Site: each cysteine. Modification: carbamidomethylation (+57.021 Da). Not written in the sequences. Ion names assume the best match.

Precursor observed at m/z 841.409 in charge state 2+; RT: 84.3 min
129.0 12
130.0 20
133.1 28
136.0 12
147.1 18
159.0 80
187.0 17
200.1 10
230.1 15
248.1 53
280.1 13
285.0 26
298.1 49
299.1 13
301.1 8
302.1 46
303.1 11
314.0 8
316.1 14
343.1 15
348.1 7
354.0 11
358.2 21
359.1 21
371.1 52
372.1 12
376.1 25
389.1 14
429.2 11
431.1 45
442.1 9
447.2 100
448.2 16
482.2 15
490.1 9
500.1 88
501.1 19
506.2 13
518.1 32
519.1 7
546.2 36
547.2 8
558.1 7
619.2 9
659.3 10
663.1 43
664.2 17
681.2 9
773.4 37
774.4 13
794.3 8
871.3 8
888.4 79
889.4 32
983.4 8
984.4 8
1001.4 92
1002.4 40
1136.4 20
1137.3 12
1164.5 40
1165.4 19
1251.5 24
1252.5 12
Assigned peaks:
- y9, 1001.4
- b4-H2O, 500.1
- W immonium, 159.0
- y8, 888.4
- b2-H2O, 298.1
- b3, 431.1
- b5-H2O, 663.1
- y10, 1164.5
- y9 iso1, 1002.4
- y7, 773.4
- y5, 546.2
- y8 iso1, 889.4
- b4, 518.1
- y11, 1251.5
- b1 or y1-NH3, 130.0
- b9, 1136.4
- b4-H2O iso1, 501.1
- y10 iso1, 1165.4
- y1, 147.1
- b5-H2O iso1, 664.2
- b2, 316.1
- y7 iso1, 774.4
- y11 iso1, 1252.5
- Y immonium, 136.0
- b9 iso1, 1137.3
- y1-H2O, 129.0
- y6, 659.3
- b5, 681.2
- a4, 490.1
- y9-H2O, 983.4
- y5 iso1, 547.2
- y8-NH3, 871.3
- b6, 794.3
- b4 iso1, 519.1
Call: [Acetyl]-SWDSYIDNLLAQSK
Reliability: confident
PTMs: acetylation on the N-terminus
Share of listed intensity explained: 61%
Backbone bonds with an ion: 9 of 13
Protein: Profilin (A0A913XEW5)
Location: 2-15
Taxon: Exaiptasia diaphana
Precursor neutral mass: 1680.803 Da
Order not shown by the fragments: S1-W2, L10-S13

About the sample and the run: The sample was sourced from Exaiptasia diaphana. Conditions of this sample: material: host tissue fraction (symbionts removed). The peptides come from proteins digested with trypsin. Acquisition: HCD on Orbitrap Fusion Lumos. Fragment m/z values are accurate only to about 0.5.